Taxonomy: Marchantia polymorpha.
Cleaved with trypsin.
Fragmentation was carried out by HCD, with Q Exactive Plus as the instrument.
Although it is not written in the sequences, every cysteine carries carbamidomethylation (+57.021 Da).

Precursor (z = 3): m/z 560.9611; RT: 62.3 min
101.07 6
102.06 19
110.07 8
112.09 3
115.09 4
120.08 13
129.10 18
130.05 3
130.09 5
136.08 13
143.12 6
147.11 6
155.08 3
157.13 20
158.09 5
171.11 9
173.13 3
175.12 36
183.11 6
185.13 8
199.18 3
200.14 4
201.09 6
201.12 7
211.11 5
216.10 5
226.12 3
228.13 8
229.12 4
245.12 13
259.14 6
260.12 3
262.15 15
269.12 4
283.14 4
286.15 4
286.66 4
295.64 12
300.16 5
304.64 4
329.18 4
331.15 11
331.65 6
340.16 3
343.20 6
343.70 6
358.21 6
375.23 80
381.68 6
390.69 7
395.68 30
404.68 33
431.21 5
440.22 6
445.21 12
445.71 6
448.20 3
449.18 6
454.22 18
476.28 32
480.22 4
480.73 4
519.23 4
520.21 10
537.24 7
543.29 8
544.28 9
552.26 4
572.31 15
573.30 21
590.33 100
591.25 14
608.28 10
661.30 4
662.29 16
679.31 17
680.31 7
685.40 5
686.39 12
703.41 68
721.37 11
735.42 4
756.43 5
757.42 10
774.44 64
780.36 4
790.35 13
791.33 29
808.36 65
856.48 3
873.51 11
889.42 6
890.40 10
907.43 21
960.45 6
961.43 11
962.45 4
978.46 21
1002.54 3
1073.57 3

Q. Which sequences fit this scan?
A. QAEHAAAEVALNTLSR
P(correct): 99%

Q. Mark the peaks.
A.
ion	m/z
y1	175.12
y2	262.15
y3	375.23
y4	476.28
y5	590.33
y6	703.41
y7	774.44
y8	873.51
b5	537.24
b5^2	269.12
b6	608.28
b6^2	304.64
b7	679.31
b7^2	340.16
b8	808.36
b8^2	404.68
b9	907.43
b9^2	454.22
b10	978.46
y1-NH3	158.09
y2-NH3	245.12
y3-NH3	358.21
y5-H2O	572.31
y5-NH3	573.30
y5-H2O^2	286.66
y6-H2O	685.40
y6-NH3	686.39
y6-H2O^2	343.20
y6-NH3^2	343.70
y7-H2O	756.43
y7-NH3	757.42
y8-NH3	856.48
b4-H2O	448.20
b4-NH3	449.18
b5-H2O	519.23
b5-NH3	520.21
b5-H2O^2	260.12
b6-NH3	591.25
b6-H2O^2	295.64
b7-H2O	661.30
b7-NH3	662.29
b7-H2O^2	331.15
b8-H2O	790.35
b8-NH3	791.33
b8-H2O^2	395.68
b9-NH3	890.40
b9-H2O^2	445.21
b9-NH3^2	445.71
b10-H2O	960.45
b10-NH3	961.43
a1	101.07
a8	780.36
int VA-CO	143.12
int AL-CO	157.13
int VA	171.11
int LS-CO	173.13
int LS-H2O	183.11
int AL	185.13
int LN-CO	200.14
int AE	201.09
int LS	201.12
int EV-H2O	211.11
int NT	216.10
int LN	228.13
int EV	229.12
int AEV	300.16
int LNT	329.18
imm. E	102.06
imm. H	110.07
imm. R-NH3	112.09